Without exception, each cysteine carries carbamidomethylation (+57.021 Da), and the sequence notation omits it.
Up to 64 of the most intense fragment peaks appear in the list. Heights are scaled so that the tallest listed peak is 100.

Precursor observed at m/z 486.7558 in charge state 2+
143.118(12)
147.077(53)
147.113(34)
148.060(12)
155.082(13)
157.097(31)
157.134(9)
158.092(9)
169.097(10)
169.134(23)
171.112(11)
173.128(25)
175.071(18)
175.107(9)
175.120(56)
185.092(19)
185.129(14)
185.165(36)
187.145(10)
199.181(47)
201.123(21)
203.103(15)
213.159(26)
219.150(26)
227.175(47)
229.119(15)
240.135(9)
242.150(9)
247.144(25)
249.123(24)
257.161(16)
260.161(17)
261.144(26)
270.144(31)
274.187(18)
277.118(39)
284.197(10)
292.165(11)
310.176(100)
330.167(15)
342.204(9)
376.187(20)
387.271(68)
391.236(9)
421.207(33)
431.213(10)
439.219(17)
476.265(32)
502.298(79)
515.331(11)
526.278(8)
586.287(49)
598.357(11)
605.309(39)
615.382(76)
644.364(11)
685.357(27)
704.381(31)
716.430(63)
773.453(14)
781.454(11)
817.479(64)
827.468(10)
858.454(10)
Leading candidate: SSLVFEYK
Certainty: secure
Formula: C46H69N9O14
Precursor mass error: +0.7 ppm
Intensity explained: 25%
Backbone bonds with an ion: 6 of 7
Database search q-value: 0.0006
Source protein: Probable alpha/beta-glucosidase agdC (MMYC01_206961, A0A175VXC6)
Position in protein: 111-118
Taxon: Madurella mycetomatis
Order taken from the database: none
Peak identities: [(147.077, "a2"), (147.113, "y1"), (175.071, "b2"), (260.161, "a3"), (270.144, "b3-H2O"), (292.165, "y2-H2O"), (310.176, "y2"), (376.187, "internal VFE"), (421.207, "y3-H2O"), (439.219, "y3"), (586.287, "y4"), (685.357, "y5")]

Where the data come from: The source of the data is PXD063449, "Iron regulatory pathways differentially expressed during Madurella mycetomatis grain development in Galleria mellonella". The sample comes from Madurella mycetomatis. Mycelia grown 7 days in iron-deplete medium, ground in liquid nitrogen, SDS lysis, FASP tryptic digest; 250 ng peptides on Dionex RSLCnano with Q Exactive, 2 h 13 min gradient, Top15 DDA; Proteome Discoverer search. Recorded for this sample: strain: MM55; material: mycelia; treatment: iron limitation; time: 7 days; medium: iron-deplete yeast nitrogen base with glucose and glutamine, pH 6.5; extract: SDS lysate, FASP tryptic digest. Proteins were proteolysed with trypsin. The instrument in this experiment was Q Exactive; ions were fragmented by HCD.